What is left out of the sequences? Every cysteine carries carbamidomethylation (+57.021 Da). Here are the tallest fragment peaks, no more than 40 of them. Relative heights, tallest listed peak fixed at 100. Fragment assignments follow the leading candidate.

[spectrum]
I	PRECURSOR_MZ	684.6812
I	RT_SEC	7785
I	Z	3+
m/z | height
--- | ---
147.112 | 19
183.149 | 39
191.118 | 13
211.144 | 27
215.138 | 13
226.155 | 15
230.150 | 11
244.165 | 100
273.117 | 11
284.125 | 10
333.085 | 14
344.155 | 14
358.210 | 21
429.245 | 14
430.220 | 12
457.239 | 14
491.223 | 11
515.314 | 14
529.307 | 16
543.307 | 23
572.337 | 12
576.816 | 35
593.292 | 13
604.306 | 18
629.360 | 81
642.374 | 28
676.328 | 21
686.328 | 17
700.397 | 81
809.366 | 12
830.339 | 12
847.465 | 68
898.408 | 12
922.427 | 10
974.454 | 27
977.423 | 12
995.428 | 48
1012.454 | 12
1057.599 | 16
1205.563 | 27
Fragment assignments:
y1 +K	147.112
y2 +P	244.165
y5 +SAI	515.314
y6 +G	572.337
y7 +G	629.360
y8 +A	700.397
y9 +F	847.465
y11 +PL	1057.599
y11^2	529.307
b2 +TK	230.150
b5 +EYA	593.292
b7 +SE	809.366
b9 +GE	995.428
b11 +PL	1205.563
y2-H2O	226.155
b9-H2O	977.423
int(PL-CO)	183.149
int(PL)	211.144
int(AGGS)	273.117
int(GEP)	284.125
int(PLF)	358.210
int(PLFA)	429.245
Best candidate: TKEYASEGEPLFAGGSAIPK
How sure: very strong, 99%
Modified residues: none | Theoretical neutral mass: 2051.0211 Da | Precursor mass error: +0.3 ppm | Matched intensity: 68% | Bond coverage: 11 of 19
Probable second peptide in the scan: RLCLVCGDVASGYHYGVASCEACK [z=4] - b3 430.220, b4 543.307, b5 642.374, b8 974.454

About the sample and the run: The sample derives from Homo sapiens. Sample details: strain: K562; treatment: none (nuclear proteome); extract: nuclear extract, FASP digest; method: label-free, SAX fractionation; fraction: SAX pH 8. Protease for the digest: trypsin. These are HCD spectra.